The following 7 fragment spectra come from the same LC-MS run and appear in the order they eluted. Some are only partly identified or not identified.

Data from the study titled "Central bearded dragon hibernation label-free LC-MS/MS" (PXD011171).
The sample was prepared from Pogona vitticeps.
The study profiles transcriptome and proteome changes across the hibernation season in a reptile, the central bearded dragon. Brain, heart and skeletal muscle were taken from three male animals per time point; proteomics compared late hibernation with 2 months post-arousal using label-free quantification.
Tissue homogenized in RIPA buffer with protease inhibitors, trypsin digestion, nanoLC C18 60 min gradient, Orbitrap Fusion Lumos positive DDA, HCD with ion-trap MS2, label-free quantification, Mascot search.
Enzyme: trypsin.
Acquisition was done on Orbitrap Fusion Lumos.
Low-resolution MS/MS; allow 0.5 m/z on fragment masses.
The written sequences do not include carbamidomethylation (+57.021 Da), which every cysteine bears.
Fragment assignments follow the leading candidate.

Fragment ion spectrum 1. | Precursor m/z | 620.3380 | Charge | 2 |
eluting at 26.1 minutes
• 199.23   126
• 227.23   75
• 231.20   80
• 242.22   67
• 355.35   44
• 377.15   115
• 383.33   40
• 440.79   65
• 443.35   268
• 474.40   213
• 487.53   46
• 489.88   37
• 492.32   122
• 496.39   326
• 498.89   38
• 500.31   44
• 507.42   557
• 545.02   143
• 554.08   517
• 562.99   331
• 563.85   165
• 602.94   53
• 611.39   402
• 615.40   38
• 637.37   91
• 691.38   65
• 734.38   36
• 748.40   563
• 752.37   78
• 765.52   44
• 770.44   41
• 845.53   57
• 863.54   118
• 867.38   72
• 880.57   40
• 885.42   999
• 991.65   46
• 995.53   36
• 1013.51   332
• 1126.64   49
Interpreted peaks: nothing assigned
Assignment: no peptide assigned

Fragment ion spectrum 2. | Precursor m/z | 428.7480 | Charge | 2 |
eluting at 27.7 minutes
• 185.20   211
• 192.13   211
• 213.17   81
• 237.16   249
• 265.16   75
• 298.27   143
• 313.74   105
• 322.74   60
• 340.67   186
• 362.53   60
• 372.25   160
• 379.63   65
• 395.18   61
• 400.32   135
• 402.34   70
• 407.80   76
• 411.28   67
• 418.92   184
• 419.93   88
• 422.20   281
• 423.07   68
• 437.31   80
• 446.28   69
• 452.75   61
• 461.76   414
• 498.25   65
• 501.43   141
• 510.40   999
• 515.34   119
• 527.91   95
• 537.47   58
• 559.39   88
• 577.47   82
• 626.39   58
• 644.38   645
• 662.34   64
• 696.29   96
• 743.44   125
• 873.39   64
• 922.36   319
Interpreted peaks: y_3 +KPR 400.32, y_4 +D 515.34, y_5 +E 644.38, y_5²⁺ 322.74, y_6 +V 743.44, y_6²⁺ 372.25, b_2 +LV 213.17, y_4-NH3 498.25, y_5-H2O 626.39, y_5-H2O²⁺ 313.74, a_2 185.20
Assignment: LVEDKPR
Probability correct: 80%

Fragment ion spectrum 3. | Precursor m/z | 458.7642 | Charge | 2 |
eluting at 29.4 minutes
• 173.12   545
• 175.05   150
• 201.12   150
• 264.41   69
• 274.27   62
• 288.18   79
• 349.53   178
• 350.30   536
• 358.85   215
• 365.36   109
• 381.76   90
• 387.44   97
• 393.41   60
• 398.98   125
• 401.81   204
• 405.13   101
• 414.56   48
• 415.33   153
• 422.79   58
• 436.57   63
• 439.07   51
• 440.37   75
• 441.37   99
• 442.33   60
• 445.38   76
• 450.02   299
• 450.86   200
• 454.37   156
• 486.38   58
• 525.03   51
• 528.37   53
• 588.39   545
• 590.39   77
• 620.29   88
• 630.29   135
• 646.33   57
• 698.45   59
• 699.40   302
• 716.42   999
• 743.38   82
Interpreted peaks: y_1 +R 175.05, y_2 +V 274.27, y_5 +EGK 588.39, y_6 +Q 716.42, y_6²⁺ 358.85, y_7²⁺ +L 415.33, b_2 +SL 201.12, y_6-H2O 698.45, y_6-NH3 699.40, b_4-H2O 440.37, a_2 173.12, prec-H2O²⁺ 450.02
Assignment: SLQEGKVR
Probability correct: 90%
Mods: none | Monoisotopic mass: 915.5138 Da | Precursor mass error: +0.1 ppm | Bond coverage: 5 of 7 | Order not shown by the fragments: E4-K6

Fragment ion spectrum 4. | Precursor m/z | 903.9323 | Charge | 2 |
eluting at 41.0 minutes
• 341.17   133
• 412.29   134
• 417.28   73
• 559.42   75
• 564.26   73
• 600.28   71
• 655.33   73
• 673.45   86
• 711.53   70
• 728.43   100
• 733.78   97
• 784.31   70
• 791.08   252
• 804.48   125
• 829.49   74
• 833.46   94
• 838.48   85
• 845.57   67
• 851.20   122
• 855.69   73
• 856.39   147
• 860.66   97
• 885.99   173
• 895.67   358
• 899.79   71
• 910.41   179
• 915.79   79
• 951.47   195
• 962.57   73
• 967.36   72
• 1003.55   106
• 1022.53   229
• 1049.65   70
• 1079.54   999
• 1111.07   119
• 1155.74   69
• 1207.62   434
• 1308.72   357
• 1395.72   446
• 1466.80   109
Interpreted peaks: nothing assigned
Assignment: unidentified

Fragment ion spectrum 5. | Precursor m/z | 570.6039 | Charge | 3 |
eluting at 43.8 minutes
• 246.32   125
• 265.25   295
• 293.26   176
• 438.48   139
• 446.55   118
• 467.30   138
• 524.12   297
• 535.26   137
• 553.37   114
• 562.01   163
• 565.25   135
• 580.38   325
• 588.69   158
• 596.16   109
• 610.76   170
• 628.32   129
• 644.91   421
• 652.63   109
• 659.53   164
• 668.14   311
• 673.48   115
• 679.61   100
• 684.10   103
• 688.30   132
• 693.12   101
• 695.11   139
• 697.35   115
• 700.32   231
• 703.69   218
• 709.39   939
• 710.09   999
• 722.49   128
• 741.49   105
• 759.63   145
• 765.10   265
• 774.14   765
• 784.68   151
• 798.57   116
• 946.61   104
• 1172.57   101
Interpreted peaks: y_2 +AR 246.32, y_8²⁺ 467.30, y_9²⁺ +L 524.12, y_10²⁺ +I 580.38, y_11²⁺ +E 644.91, y_12²⁺ +E 709.39, y_13²⁺ +E 774.14, b_2 +YE 293.26, b_11²⁺ 668.14, y_13-H2O²⁺ 765.10, b_11-H2O²⁺ 659.53, a_2 265.25
Assignment: YEEEILSREDAEAR
Probability correct: 99%
Mods: none | Monoisotopic mass: 1708.7904 Da | Precursor mass error: -0.3 ppm | Bond coverage: 8 of 13 | Order not shown by the fragments: S7-A11, A13-R14

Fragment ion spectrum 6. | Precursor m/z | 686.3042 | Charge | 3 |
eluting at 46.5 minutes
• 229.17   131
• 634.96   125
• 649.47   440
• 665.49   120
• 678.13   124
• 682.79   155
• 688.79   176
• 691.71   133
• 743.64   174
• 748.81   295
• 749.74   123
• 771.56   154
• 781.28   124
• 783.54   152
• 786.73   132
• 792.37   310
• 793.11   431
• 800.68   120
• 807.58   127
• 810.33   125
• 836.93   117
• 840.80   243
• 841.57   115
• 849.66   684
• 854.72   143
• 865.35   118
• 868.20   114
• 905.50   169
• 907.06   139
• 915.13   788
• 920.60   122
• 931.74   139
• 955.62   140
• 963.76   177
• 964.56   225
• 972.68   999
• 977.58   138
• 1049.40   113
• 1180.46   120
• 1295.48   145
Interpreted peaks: y_5 649.47, y_7 +RD 920.60, y_10²⁺ +GCM 634.96, y_11²⁺ +N 691.71, y_12²⁺ +N 748.81, y_13²⁺ +S 792.37, y_14²⁺ +N 849.66, y_15²⁺ +M 915.13, y_16²⁺ +D 972.68, b_2 +ID 229.17, y_11-H2O²⁺ 682.79, y_13-H2O²⁺ 783.54
Assignment: IDMNSNNGCMRDPTLYR
Probability correct: 99%
Mods: only the fixed ones | Monoisotopic mass: 2055.8925 Da | Precursor mass error: -0.8 ppm | Bond coverage: 9 of 16 | Order not shown by the fragments: G8-M10, R11-D12, P13-R17

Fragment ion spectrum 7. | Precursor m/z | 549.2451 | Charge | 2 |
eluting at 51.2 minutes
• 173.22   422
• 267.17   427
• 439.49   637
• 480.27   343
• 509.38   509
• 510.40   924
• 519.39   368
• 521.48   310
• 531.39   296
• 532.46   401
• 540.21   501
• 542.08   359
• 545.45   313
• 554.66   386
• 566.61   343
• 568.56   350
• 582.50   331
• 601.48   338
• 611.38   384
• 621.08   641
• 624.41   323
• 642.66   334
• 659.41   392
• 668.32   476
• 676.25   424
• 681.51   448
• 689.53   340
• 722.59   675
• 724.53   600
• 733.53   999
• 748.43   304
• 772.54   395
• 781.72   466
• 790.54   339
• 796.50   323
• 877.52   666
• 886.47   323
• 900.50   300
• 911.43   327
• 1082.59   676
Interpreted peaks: y_4 510.40, y_5 +T 611.38, y_6 +G 668.32, y_7 +Q 796.50, y_8 +D 911.43, prec-H2O²⁺ 540.21
Assignment: WDQGTFMGR
Probability correct: 90%
Mods: none | Monoisotopic mass: 1096.4760 Da | Precursor mass error: -0.3 ppm | Bond coverage: 5 of 8 | Order not shown by the fragments: F6-R9